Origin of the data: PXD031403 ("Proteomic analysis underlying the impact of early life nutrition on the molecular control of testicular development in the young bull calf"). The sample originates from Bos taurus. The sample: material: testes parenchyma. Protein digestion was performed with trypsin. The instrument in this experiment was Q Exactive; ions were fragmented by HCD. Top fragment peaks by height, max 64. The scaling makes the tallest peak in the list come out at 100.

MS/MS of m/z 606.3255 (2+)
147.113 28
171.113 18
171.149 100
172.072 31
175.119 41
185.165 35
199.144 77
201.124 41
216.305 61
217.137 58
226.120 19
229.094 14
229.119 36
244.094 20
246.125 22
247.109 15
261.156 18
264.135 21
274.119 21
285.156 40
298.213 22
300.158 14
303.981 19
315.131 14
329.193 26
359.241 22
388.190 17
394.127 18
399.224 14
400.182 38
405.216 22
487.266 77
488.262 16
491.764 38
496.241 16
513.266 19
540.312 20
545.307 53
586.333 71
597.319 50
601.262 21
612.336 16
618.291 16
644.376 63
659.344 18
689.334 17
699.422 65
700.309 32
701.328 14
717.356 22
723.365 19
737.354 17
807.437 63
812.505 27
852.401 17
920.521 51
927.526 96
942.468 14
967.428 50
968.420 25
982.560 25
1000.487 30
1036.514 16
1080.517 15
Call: QYLYVADLAR (confidence 99%)
PTMs: none | Share of listed intensity explained: 22% | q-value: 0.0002 | Protein match: SID1 transmembrane family member 2 (SIDT2, F1MVZ5) | Protein's organism: Bos taurus | Observed mass: 1210.636 Da | Residues whose order the peaks leave open: Q1-Y2, A6-D7, L8-A9
Labelled peaks:
- 175.12: y1
- 264.14: a2
- 274.12: b2-H2O
- 300.16: int. ADL
- 359.24: y3
- 388.19: b3-NH3
- 399.22: int. VADL
- 405.22: b3
- 545.31: y5
- 597.32: precursor-H2O(2+)
- 644.38: y6
- 807.44: y7
- 920.52: y8
Probable co-eluting peptide: NGIDILVGTPGR (2+, m/z 606.34): b2 172.07, b3 285.16, y3 329.19, b4 400.18, y5 487.27, b5 513.27, y6 586.33, y7 699.42, y8 812.51, y9 927.53